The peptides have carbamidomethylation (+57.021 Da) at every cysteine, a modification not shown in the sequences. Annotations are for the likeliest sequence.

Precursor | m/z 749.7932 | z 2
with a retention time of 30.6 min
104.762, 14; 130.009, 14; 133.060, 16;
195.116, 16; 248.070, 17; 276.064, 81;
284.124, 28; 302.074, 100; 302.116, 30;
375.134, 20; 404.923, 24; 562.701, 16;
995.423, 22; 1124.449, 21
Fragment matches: 248.070 -> a(2) | 276.064 -> b(2) | 375.134 -> b(3) | 995.423 -> y(8) | 1124.449 -> y(9)
Candidates:
1) DCVEEM(ox)NDTVDR: 90%
Modifications: oxidation on M6 | Molecular formula: C56H91N17O27S2 | Share of listed intensity explained: 38% | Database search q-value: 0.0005 | Neutral mass: 1497.572 Da | Order not shown by the fragments: D1-C2, E5-R12

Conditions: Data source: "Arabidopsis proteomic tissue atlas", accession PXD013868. Origin (species): Arabidopsis thaliana. Sample conditions: strain: Columbia-0; genotype: wild type. Proteins were digested with trypsin. How were the spectra acquired? On Q Exactive HF, using HCD.